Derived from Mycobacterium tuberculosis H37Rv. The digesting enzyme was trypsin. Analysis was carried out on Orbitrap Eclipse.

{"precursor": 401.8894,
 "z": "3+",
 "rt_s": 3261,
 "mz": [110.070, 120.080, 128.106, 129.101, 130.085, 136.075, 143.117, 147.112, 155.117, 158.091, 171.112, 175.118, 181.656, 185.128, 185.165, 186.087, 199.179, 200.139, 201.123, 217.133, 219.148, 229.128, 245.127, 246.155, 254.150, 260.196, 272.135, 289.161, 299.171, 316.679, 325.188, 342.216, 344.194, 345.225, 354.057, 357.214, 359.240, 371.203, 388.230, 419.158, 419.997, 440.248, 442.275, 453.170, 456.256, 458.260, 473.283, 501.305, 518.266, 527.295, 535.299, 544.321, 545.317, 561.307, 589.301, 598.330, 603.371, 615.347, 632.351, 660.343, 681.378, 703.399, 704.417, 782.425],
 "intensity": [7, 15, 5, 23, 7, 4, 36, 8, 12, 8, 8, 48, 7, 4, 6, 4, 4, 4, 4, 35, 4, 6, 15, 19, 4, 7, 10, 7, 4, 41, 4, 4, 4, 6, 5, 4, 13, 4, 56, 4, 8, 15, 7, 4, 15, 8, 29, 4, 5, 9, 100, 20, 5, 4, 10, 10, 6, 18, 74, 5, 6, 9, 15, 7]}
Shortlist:
  KLDTMAANLAR, probability 99%
Modified residues: none
Molecular formula: C50H90N16O16S
Theoretical neutral mass: 1202.6441 Da
Explained intensity: 29%
Bonds covered: 8 of 10
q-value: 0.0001
Protein match: Chromosome partition protein Smc (smc, P9WGF3)
Position in protein: 180-190
Measured neutral mass: 1202.646 Da
Residues whose order the peaks leave open: K1-D3
Ion assignments:
175.118 y1
246.155 y2
359.240 y3
473.283 y4
544.321 y5
615.347 y6
357.214 b3
458.260 b4
589.301 b5
660.343 b6
158.091 y1-NH3
229.128 y2-NH3
342.216 y3-NH3
456.256 y4-NH3
527.295 y5-NH3
598.330 y6-NH3
440.248 b4-H2O
561.307 a5
299.171 internal-ANL
419.158 internal-DTMA